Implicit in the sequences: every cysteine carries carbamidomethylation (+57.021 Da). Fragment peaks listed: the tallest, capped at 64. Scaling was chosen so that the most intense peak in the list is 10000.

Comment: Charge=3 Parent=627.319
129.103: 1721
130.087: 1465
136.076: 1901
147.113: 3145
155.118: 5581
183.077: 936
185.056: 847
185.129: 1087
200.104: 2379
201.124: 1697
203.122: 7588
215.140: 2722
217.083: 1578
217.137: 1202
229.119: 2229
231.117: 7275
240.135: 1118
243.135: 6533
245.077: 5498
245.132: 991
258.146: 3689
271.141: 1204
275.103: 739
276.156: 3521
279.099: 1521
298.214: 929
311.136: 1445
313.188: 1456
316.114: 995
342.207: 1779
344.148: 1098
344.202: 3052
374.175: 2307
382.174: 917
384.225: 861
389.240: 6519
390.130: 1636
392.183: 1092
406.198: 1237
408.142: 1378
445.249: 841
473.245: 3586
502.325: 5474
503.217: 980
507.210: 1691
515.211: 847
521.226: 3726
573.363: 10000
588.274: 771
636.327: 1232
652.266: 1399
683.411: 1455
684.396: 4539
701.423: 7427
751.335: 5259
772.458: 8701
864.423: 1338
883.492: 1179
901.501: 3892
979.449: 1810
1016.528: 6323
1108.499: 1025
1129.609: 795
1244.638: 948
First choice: VMLEYDIDEAQALLEK 99%
Modifications: none | Chemical formula: C83H134N18O29S | Calculated monoisotopic mass: 1878.9285 Da | Matched intensity: 90% | From protein: Prefoldin subunit 3 (VBP1, P61758) | Organism: Homo sapiens | Measured neutral mass: 1878.935 Da | Stretches of unproven order: V1-M2
Annotation: [(129.103, "y1-H2O"), (130.087, "y1-NH3"), (136.076, "imm Y"), (147.113, "y1"), (185.129, "internal AL"), (200.104, "internal AQ"), (201.124, "internal DI-CO"), (203.122, "a2"), (215.140, "internal LE-CO"), (217.083, "internal DE-CO"), (217.137, "internal ML-CO"), (229.119, "internal DI"), (231.117, "b2"), (243.135, "internal LE"), (245.077, "internal DE"), (245.132, "internal ML"), (258.146, "y2-H2O"), (271.141, "internal AQA"), (276.156, "y2"), (279.099, "internal YD"), (298.214, "internal ALL"), (313.188, "internal QAL"), (316.114, "internal DEA"), (342.207, "y6-H2O++"), (344.148, "internal DID"), (344.202, "b3"), (374.175, "internal MLE"), (384.225, "internal AQAL"), (389.240, "y3"), (390.130, "internal EYD-H2O"), (392.183, "internal YDI"), (406.198, "internal LEY"), (408.142, "internal EYD"), (445.249, "a4"), (473.245, "b4"), (502.325, "y4"), (507.210, "internal YDID"), (521.226, "internal LEYD"), (573.363, "y5"), (683.411, "y6-H2O"), (684.396, "y6-NH3"), (701.423, "y6"), (751.335, "b6"), (772.458, "y7"), (864.423, "b7"), (883.492, "y8-H2O"), (901.501, "y8"), (979.449, "b8"), (1016.528, "y9"), (1108.499, "b9"), (1129.609, "y10"), (1244.638, "y11")]

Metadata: The biological material was derived from Homo sapiens. Fragmentation: HCD.